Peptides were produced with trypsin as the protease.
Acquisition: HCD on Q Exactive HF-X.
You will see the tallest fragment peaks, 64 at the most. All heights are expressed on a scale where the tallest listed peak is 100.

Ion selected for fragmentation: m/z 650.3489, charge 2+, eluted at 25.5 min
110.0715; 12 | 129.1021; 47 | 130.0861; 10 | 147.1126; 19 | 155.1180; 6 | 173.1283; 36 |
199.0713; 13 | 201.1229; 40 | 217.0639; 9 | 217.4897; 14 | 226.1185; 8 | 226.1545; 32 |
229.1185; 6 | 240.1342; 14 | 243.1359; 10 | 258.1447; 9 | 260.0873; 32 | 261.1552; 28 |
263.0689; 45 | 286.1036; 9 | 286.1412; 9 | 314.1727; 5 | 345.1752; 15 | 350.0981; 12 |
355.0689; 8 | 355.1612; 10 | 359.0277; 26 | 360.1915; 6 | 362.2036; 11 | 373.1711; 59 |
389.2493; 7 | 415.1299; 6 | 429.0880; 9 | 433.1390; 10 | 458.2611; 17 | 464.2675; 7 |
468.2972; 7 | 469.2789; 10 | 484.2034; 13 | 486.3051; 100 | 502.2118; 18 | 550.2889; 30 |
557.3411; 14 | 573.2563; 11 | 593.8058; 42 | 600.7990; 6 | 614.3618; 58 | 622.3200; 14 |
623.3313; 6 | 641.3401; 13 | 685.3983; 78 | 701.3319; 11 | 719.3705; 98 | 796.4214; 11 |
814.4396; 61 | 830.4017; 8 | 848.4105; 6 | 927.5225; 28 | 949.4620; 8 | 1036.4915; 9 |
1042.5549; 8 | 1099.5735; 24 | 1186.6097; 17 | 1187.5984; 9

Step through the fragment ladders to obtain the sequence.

From precursor m/z 650.3489 and charge 2+, the neutral mass comes to 1298.683 Da.

y ions in order from the C-terminus, measured from water plus a proton (19.018):
y1 147.1126: +128.0948 = K
y2 261.1552: +114.0426 = N
y3 389.2493: +128.0941 = K
y4 486.3051: +97.0558 = P
y5 557.3411: +71.0360 = A
y6 614.3618: +57.0207 = G
y7 685.3983: +71.0365 = A
y8 814.4396: +129.0413 = E
y9 927.5225: +113.0829 = L/I
y10 1042.5549: +115.0324 = D
y11 1099.5735: +57.0186 = G
y12 1186.6097: +87.0362 = S
Difference between MH+ and the last y ion: 113.08 = L/I

The b ions, taken from the N-terminus, build up from a proton (1.007):
b2 201.1229: +200.1156 = maybe L/I + S, or T + V; order not shown
b3 258.1447: +57.0218 = G
b4 373.1711: +115.0264 = D

The spectrum is assigned to LSGDLEAGAPKNK, calculated mass 1298.683 Da. The mass differences alone cannot distinguish L from I.

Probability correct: 99%
Fragment assignments: y4 486.3051 | y7 685.3983 | y8 814.4396 | b4 373.1711 | y6 614.3618 | y1-H2O 129.1021 | y12++ 593.8058 | b2 201.1229 | a2 173.1283 | int PK 226.1545 | int SGD 260.0873 | y11++ 550.2889 | y2 261.1552 | y9 927.5225 | y11 1099.5735 | y1 147.1126 | y12 1186.6097 | a4 345.1752 | y5 557.3411 | b3-H2O 240.1342 | p-H2O++ 641.3401 | y1-NH3 130.0861 | int LE 243.1359 | y4-NH3 469.2789 | b4-H2O 355.1612 | b3 258.1447 | int GDL 286.1412 | int GAP 226.1185 | y10 1042.5549 | y9++ 464.2675 | y3 389.2493 | int DL 229.1185 | int LEA 314.1727
Looks chimeric with: M(ox)DSTEPPYSQK [z=2] - b2 263.0689 | y3 362.2036 | y5 622.3200 | y6 719.3705 | y7 848.4105 | y8 949.4620 | y9 1036.4915